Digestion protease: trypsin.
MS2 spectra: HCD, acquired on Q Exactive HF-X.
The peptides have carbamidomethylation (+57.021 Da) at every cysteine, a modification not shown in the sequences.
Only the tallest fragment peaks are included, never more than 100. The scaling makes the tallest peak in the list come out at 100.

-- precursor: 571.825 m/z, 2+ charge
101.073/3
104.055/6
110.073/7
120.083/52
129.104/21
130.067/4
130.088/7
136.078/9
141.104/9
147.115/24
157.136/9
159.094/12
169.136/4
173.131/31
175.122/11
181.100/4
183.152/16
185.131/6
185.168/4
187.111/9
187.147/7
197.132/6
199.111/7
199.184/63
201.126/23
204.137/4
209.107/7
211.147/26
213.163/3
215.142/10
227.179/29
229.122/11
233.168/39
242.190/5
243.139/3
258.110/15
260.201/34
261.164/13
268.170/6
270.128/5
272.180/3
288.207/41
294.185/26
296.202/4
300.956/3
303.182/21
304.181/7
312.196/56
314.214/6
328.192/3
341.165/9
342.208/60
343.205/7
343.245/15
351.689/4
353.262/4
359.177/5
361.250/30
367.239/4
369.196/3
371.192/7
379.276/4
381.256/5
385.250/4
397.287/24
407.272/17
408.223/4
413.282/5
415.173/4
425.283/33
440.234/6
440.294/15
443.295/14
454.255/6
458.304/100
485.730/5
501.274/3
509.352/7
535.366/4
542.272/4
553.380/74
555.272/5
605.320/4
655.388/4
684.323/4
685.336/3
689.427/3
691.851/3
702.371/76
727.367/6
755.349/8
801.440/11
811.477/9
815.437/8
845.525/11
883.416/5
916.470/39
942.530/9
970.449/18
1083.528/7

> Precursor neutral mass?
Computed: 1141.635 Da. Method: (m/z − 1.00728) × 2.

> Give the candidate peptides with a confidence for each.
LIDVPMADIR [98%]

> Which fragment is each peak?
175.12 → y1 +R
288.21 → y2 +I
605.32 → y5 +MAD
702.37 → y6 +P
351.69 → y6++
801.44 → y7 +V
916.47 → y8 +D
227.18 → b2 +LI
342.21 → b3 +D
199.18 → a2
314.21 → a3
328.19 → int(IDV)
415.17 → int(PMAD)
104.06 → imm. M
Likely co-fragmented peptide: FIAADLLSQAEHDQR/3 at m/z 571.97, with b2 261.16, y2 303.18, y4 555.27, y7 883.42, y8 970.45, y9 1083.53